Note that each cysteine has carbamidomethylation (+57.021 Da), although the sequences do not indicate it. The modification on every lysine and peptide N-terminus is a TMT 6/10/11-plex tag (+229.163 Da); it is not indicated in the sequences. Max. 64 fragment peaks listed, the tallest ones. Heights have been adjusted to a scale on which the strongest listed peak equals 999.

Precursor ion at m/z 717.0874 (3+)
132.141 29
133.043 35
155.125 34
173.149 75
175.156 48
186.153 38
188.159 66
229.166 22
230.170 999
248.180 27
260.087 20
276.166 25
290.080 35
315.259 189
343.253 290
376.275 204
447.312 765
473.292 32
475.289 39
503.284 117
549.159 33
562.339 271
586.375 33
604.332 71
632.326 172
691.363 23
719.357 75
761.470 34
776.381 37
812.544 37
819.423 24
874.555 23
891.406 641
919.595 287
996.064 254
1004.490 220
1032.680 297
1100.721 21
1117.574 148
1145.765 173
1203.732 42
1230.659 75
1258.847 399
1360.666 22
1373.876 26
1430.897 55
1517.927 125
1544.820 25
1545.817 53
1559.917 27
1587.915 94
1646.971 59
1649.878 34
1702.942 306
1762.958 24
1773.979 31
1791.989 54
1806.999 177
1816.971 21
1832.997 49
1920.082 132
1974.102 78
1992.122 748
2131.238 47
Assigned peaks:
376.275: y1 +K
447.312: y2 +A
562.339: y3 +D
919.595: y4 +K
1032.680: y5 +I
1145.765: y6 +I
1258.847: y7 +I
1373.876: y8 +D
1430.897: y9 +G
1517.927: y10 +S
1646.971: y11 +E
1806.999: y12 +C
343.253: b1 +L
503.284: b2 +C
632.326: b3 +E
719.357: b4 +S
776.381: b5 +G
891.406: b6 +D
1004.490: b7 +I
1117.574: b8 +I
1230.659: b9 +I
1587.915: b10 +K
1702.942: b11 +D
1773.979: b12 +A
315.259: a1
475.289: a2
604.332: a3
691.363: a4
1559.917: a10
260.087: int. SGD
290.080: int. CE
473.292: int. KD
586.375: int. IKD
133.043: imm(C(cam))
230.170: whole tag
Potential peptides:
1) LCESGDIIIKDAK [99%]
Theoretical neutral mass: 2148.2433 Da; Mass error: -1.4 ppm; Matched intensity: 76%; Backbone bonds with an ion: 12 of 12; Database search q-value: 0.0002

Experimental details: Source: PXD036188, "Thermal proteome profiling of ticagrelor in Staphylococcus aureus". The origin of the sample is Staphylococcus aureus. Recorded for this sample: tmt mix: ticagrelor doses and temperatures (2D thermal proteome profiling). Proteolytic enzyme: trypsin. Run on Q Exactive.